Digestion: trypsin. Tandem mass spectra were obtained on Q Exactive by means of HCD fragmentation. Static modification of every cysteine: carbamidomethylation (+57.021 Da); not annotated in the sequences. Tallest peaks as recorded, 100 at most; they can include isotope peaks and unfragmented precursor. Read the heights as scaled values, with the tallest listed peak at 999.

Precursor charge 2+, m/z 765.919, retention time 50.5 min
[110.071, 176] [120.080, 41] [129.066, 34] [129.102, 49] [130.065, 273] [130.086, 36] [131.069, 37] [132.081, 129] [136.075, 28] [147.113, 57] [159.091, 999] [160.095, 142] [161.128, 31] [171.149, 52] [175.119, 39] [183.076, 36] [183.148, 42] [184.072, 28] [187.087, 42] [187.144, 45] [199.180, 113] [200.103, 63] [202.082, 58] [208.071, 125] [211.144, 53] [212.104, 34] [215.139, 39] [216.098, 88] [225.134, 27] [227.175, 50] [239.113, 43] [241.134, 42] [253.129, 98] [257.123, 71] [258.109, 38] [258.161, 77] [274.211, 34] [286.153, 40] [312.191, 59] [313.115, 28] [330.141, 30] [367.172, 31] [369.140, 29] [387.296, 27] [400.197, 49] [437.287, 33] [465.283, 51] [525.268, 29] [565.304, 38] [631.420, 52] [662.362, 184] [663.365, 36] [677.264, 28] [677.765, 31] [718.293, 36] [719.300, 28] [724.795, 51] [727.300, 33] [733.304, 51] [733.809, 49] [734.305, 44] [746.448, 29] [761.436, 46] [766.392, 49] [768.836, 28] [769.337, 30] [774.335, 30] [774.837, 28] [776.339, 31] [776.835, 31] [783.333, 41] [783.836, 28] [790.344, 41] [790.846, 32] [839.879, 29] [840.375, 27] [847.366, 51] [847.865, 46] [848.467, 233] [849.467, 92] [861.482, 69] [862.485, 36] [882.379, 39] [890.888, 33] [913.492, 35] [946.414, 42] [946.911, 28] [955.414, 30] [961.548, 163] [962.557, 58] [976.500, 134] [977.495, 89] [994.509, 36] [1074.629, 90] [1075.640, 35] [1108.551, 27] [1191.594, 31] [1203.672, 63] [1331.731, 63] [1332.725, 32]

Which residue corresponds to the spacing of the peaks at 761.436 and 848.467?
A residue mass of 87.032, that of serine (S), matches the observed gap of 87.031.

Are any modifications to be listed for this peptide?
None.

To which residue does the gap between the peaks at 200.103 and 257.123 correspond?
Gap: 57.020 | Match: glycine (G) | Residue mass: 57.021

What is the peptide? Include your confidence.
AQGAELISVPAAFTR (prob. 99%)

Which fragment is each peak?
175.119 is y1 | 565.304 is y5 | 662.362 is y6 | 761.436 is y7 | 848.467 is y8 | 961.548 is y9 | 1074.629 is y10 | 1203.672 is y11 | 1331.731 is y13 | 200.103 is b2 | 257.123 is b3 | 183.076 is b2-NH3 | 239.113 is b3-H2O | 258.109 is int GAE | 120.080 is Imm-F | 663.365 is y6 iso1 | 849.467 is y8 iso1 | 962.557 is y9 iso1 | 1075.640 is y10 iso1 | 1332.725 is y13 iso1